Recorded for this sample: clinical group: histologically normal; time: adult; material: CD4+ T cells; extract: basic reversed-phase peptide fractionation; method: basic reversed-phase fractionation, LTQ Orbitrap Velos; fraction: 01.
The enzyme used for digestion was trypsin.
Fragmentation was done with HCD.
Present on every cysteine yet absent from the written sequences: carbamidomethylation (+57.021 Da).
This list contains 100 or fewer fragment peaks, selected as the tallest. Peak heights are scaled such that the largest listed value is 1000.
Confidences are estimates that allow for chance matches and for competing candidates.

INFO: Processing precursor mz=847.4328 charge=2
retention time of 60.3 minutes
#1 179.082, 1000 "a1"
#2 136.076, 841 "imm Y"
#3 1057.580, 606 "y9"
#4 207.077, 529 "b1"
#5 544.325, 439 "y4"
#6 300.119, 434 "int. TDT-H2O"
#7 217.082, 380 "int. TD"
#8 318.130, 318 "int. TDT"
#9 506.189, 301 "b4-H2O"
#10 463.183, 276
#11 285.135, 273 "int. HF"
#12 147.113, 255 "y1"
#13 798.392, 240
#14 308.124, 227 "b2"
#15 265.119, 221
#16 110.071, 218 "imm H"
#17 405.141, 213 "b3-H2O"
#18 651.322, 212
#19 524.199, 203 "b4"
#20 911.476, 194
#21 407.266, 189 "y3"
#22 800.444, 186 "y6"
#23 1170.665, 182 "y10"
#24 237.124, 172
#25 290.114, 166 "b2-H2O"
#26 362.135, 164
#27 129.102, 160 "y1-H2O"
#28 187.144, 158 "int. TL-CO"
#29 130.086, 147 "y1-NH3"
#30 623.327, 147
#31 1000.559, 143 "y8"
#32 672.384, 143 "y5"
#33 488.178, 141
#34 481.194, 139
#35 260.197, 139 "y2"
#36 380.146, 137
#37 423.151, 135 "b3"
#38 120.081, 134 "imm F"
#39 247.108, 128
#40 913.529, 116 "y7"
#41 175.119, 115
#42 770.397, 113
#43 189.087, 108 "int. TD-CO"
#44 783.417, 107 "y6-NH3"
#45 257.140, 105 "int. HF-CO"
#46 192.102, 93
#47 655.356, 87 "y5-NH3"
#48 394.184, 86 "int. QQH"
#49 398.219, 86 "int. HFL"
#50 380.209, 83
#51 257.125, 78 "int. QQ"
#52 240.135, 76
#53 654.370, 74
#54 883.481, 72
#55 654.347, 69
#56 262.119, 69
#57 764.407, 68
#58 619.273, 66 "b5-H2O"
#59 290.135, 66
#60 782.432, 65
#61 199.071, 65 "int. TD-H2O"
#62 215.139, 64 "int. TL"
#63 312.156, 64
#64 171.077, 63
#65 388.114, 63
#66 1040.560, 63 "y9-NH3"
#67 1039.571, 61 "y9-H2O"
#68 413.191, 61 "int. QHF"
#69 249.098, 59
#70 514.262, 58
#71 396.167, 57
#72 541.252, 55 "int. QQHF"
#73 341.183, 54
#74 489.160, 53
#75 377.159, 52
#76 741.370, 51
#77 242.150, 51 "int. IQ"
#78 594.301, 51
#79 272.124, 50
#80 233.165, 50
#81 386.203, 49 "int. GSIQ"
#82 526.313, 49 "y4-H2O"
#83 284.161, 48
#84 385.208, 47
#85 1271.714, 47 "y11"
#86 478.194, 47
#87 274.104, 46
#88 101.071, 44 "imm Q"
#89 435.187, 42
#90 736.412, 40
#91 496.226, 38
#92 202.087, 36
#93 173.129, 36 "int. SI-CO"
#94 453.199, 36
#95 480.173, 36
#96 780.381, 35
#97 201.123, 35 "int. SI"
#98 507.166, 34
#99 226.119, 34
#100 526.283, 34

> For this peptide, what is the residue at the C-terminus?
Residue: lysine (K).

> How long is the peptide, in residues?
The peptide has 14 residues.

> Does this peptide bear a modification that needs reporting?
Yes, list carbamylation on the N-terminus.

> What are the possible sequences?
[Carbamyl]-YTDTLGSIQQHFLK (secure)

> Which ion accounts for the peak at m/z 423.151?
The identity of the m/z 423.151 peak is b3: the first 3 residues (YTD), charge 1+.

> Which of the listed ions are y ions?
y1, y2, y3, y4, y5, y6, y7, y8, y9, y10 and y11.

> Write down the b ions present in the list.
b1, b2, b3 and b4.